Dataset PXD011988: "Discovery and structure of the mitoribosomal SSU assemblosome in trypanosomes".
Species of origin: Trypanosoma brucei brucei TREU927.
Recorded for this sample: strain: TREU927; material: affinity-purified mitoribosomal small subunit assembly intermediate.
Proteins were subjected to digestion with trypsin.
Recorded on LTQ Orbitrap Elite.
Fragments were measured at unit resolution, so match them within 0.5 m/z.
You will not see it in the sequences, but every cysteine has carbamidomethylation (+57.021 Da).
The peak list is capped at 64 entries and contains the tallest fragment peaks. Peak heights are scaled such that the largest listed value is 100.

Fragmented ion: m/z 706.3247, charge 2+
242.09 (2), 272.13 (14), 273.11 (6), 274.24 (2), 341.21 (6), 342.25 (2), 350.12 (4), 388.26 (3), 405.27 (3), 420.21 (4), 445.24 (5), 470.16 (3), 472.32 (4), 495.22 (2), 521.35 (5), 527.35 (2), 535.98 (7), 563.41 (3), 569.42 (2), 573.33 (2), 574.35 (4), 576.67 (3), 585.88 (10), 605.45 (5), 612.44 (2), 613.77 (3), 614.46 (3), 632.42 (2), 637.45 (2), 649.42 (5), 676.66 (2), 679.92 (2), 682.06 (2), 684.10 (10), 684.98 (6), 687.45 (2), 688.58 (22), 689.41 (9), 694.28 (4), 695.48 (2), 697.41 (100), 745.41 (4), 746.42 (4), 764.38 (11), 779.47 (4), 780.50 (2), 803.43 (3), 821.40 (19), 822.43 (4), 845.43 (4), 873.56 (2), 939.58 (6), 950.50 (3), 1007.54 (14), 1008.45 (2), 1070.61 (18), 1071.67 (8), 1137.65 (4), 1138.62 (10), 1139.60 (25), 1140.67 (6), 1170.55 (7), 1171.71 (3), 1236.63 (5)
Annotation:
m/z 420.21: y4
m/z 521.35: y5 +T
m/z 649.42: y7 +GA
m/z 764.38: y8 +N(+0.98)
m/z 821.40: y9 +G
m/z 950.50: y10 +E
m/z 1007.54: y11 +G
m/z 1170.55: y12 +Y
m/z 585.88: y12++
m/z 242.09: b2 +QL
m/z 405.27: b3 +Y
m/z 632.42: y7-NH3
m/z 388.26: b3-NH3
m/z 445.24: b4-NH3
m/z 573.33: b5-H2O
m/z 745.41: b7-H2O
m/z 563.41: a5
m/z 1138.62: a12
m/z 697.41: precursor-H2O++
m/z 822.43: y9 M+1
m/z 1008.45: y11 M+1
m/z 1171.71: y12 M+1
Candidate: QLYGEGN(+0.98)GATSSAR [firm]
Mass error: -1.9 ppm; Cleavages seen: 8 of 13; Protein's organism: Trypanosoma brucei; Order taken from the database: Q1-L2, G8-A9, S11-R14